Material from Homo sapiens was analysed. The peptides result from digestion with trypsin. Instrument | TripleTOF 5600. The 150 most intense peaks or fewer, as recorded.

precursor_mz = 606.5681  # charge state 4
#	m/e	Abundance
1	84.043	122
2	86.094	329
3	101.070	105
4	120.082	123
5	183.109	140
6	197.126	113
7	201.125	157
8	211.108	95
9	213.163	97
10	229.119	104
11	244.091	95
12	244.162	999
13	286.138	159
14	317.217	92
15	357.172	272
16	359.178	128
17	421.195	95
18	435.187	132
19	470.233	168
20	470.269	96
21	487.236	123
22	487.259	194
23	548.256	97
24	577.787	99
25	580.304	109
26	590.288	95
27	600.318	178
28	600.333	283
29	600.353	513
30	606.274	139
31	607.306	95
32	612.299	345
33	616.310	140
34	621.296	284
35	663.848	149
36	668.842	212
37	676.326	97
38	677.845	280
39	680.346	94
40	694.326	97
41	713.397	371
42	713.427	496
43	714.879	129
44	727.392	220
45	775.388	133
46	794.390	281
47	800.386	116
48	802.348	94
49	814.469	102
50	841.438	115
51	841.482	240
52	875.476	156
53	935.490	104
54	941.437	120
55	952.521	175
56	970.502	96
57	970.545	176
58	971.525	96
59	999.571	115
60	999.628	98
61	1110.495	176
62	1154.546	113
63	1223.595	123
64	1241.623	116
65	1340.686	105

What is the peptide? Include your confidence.
IGDYVQQHGGVSLVEQLLQDPK
Estimated probability: 99%
Alternative assignments: nothing close

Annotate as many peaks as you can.
immonium E-H2O = 84.043 | immonium L/I = 86.094 | immonium Q = 101.070 | VE-H2O internal = 211.108 | VE internal = 229.119 | QD internal = 244.091 | y2 = 244.162 | b3 = 286.138 | VEQ internal = 357.172 | GDYV internal = 435.187 | y4-NH3 = 470.233 | y4 = 487.259 | b11++ = 577.787 | y5 = 600.333 | b12-H2O++ = 612.299 | b12++ = 621.296 | b13-H2O++ = 668.842 | b6 = 676.326 | b13++ = 677.845 | y13++ = 713.397 | y6 = 713.427 | y7 = 841.482 | b8 = 941.437 | y8-H2O = 952.521 | y8 = 970.502 | b11 = 1154.546 | b12-H2O = 1223.595

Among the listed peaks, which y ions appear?
y2, y4, y5, y6, y7, y8 and y13.